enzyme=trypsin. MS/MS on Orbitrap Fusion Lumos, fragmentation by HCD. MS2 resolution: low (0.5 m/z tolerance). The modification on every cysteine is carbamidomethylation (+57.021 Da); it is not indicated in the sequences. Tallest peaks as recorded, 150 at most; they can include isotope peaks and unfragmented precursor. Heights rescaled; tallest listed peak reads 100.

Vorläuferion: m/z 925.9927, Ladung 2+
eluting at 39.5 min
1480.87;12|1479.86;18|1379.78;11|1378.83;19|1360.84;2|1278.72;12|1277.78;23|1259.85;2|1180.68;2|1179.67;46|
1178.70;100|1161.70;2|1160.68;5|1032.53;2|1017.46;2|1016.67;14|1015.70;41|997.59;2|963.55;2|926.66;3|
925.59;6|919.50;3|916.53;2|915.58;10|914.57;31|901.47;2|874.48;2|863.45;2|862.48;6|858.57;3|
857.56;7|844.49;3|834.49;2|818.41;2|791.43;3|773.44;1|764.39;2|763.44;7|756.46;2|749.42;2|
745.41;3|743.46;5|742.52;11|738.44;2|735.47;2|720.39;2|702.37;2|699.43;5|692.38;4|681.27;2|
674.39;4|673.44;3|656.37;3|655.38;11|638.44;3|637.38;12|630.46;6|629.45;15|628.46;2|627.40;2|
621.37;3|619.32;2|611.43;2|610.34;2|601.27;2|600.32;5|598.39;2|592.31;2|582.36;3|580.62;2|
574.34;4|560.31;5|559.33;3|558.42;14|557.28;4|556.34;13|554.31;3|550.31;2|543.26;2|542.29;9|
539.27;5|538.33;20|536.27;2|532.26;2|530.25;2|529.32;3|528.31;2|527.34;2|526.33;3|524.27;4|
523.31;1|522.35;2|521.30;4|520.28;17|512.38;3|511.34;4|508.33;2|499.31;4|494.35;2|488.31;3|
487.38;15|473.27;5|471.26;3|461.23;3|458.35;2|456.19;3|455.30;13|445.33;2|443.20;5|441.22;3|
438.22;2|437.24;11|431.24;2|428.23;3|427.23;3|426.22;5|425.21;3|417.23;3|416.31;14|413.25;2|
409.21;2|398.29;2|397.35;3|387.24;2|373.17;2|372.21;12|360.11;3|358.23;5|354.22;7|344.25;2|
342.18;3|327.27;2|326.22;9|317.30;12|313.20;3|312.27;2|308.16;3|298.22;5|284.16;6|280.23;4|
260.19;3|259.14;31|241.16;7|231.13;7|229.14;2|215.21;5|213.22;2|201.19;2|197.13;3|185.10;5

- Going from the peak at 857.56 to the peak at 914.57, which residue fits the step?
  The spacing of 57.01 matches glycine (G), whose residue mass is 57.02.

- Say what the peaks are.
  a(2) at 231.13, b(2)-H2O at 241.16, b(2) at 259.14, y(3) at 317.30, b(3)-H2O at 354.22, b(3) at 372.21, b(3) iso1 at 373.17, y(4) at 416.31, y(4) iso1 at 417.23, b(4)-H2O at 455.30, b(4)-H2O iso1 at 456.19, b(4) at 473.27, y(5) at 487.38, y(5) iso1 at 488.31, b(5)-H2O at 556.34, b(5)-H2O iso1 at 557.28, y(6) at 558.42, y(6) iso1 at 559.33, b(5) at 574.34, y(7) at 629.45, y(7) iso1 at 630.46, b(6)-H2O at 655.38, b(6) at 673.44, y(8) at 742.52, y(8) iso1 at 743.46, y(9) at 857.56, y(9) iso1 at 858.57, y(10) at 914.57, y(10) iso1 at 915.58, b(8)-H2O at 919.50, y(11) at 1015.70, y(11) iso1 at 1016.67, y(12)-H2O at 1160.68, y(12) at 1178.70, y(12) iso1 at 1179.67, y(13) at 1277.78, y(13) iso1 at 1278.72, y(14) at 1378.83, y(14) iso1 at 1379.78, y(15) at 1479.86, y(15) iso1 at 1480.87

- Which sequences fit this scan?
  EEITTVYTGDIAAAVGLK
ID confidence: almost certain
Lower-ranked matches: none in contention

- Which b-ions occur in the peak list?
  b2, b3, b4, b5 and b6.

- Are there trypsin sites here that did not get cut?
  No.

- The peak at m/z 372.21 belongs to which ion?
  Ion b(3) is the peak at m/z 372.21: the first 3 residues (EEI), charge 1+.